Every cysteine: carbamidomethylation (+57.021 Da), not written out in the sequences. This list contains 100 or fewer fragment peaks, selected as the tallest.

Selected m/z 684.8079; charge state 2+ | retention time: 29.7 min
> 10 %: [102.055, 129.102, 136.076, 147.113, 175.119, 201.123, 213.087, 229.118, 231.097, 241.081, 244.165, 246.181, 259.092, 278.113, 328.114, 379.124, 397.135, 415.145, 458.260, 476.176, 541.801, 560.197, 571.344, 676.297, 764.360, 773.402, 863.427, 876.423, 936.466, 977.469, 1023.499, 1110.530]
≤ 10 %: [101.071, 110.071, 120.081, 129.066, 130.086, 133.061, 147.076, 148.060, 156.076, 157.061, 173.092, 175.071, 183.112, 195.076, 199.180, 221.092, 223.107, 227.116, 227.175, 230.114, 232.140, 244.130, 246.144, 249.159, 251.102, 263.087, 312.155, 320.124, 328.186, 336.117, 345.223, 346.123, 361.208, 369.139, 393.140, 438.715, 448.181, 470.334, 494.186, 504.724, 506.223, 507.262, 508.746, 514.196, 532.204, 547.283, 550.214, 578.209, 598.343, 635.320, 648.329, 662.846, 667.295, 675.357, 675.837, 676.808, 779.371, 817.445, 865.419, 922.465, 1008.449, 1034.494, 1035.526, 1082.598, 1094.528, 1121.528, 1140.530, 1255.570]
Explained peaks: a1 102.055, y1-H2O 129.102, y1-NH3 130.086, imm Y 136.076, internal SS-CO 147.076, y1 147.113, internal SS-H2O 157.061, internal SS 175.071, internal PD 213.087, internal SY-CO 223.107, a2 231.097, b2-H2O 241.081, y2 246.181, internal SY 251.102, b2 259.092, internal PDV 312.155, b3-H2O 328.114, b3 346.123, y3 361.208, b4-H2O 415.145, y4 458.260, y5 571.344, b5-H2O 578.209, p-NH3++ 676.297, y7 773.402, y8 936.466, y9 1023.499, y10 1110.530
Proposed peptides:
- EESSYSDIPDVK 0.99
Mods: none | Formula: C58H89N13O25 | Calculated monoisotopic mass: 1367.6093 Da | Error: -5.8 ppm | Intensity explained: 52% | Backbone bonds with an ion: 9 of 11 | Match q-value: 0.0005 | Protein match: Volume-regulated anion channel subunit LRRC8A (LRRC8A, Q8IWT6) | Neutral mass: 1367.601 Da
Looks chimeric with: IDYNVEQSCIK (2+), giving b2 229.118, b4 506.223, y4 507.262, y5 635.320, y6 764.360, y7 863.427, y8 977.469, y9 1140.530

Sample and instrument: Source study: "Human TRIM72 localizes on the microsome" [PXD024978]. The sample originates from Homo sapiens. Recorded for this sample: strain: HEK293T; material: TRIM72-bound microvesicle fraction (size exclusion chromatography); genotype: overexpression of 2xStrep-tagged human TRIM72; time: 48 h after transfection; extract: streptactin affinity purification and size exclusion fraction, FASP digest. Digest: trypsin. Instrument: Q Exactive, HCD.